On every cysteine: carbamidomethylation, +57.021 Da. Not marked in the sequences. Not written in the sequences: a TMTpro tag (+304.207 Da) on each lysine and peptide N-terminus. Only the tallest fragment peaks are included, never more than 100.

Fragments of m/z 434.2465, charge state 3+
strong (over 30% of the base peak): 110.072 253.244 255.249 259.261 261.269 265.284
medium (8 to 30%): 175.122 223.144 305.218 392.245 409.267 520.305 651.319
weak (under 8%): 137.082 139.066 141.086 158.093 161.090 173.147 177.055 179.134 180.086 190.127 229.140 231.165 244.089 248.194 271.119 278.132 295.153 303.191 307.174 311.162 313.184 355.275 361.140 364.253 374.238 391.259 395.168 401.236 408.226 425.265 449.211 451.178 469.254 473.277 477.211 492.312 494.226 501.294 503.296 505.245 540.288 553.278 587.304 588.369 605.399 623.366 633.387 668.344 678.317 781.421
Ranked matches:
1. SQLQDLHR (99%)
Mods: only the fixed ones | Molecular formula: C49[13C]7H94N16[15N]2O17 | Theoretical neutral mass: 1299.7220 Da | Error: -3.3 ppm | Taxon: Cricetulus griseus | Neutral mass: 1299.718 Da | Residues the ladder does not order: L6-H7
Labelled peaks: imm(H) 110.072; b1 392.245; y1 175.122; y5-NH3 651.319; b2 520.305; y1-NH3 158.093; y3 425.265; a2 492.312; y2-NH3 295.153; a1 364.253; y4 540.288; y5 668.344; y6 781.421; a3 605.399; b3 633.387

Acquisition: Sample organism: Cricetulus griseus. The sample: run type: fraction series; strain: CHO-K1 GS; material: cells; extract: tryptic peptides, high pH reversed-phase fraction; fraction: fraction 2. Peptides were produced with trypsin as the protease. Source instrument: timsTOF Pro.